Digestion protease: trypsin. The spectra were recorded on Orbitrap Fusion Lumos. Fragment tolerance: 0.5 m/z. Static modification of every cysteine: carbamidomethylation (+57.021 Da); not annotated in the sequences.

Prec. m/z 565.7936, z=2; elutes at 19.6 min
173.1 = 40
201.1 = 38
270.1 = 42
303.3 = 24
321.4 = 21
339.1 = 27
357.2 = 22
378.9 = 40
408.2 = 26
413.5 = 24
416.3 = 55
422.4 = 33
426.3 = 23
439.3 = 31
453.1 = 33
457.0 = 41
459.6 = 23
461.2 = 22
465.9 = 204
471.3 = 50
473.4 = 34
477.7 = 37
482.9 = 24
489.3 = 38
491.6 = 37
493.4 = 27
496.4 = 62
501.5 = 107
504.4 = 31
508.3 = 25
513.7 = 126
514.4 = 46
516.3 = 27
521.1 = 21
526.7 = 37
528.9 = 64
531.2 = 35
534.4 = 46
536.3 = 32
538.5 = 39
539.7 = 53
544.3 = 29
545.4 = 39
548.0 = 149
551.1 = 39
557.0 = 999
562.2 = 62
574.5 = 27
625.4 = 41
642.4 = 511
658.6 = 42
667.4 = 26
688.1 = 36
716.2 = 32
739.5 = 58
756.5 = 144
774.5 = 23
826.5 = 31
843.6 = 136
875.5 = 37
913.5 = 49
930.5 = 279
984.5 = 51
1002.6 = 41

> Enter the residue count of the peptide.
A total of 10 residues.

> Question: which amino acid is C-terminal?
Lysine, K.

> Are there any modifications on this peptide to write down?
No.

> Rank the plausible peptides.
1) EASSNPELRK (99%)

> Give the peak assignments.
173.1 (a(2)), 201.1 (b(2)), 270.1 (b(3)-H2O), 303.3 (y(2)), 357.2 (b(4)-H2O), 416.3 (y(3)), 461.2 (a(5)), 465.9 (y(8)^2), 471.3 (b(5)-H2O), 489.3 (b(5)), 501.5 (y(9)^2), 545.4 (y(4)), 557.0 (parent-H2O^2), 625.4 (y(5)-NH3), 642.4 (y(5)), 739.5 (y(6)-NH3), 756.5 (y(6)), 826.5 (y(7)-NH3), 843.6 (y(7)), 913.5 (y(8)-NH3), 930.5 (y(8))

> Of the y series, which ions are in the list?
y2, y3, y4, y5, y6, y7, y8 and y9.

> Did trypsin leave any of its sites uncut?
1, namely after R9.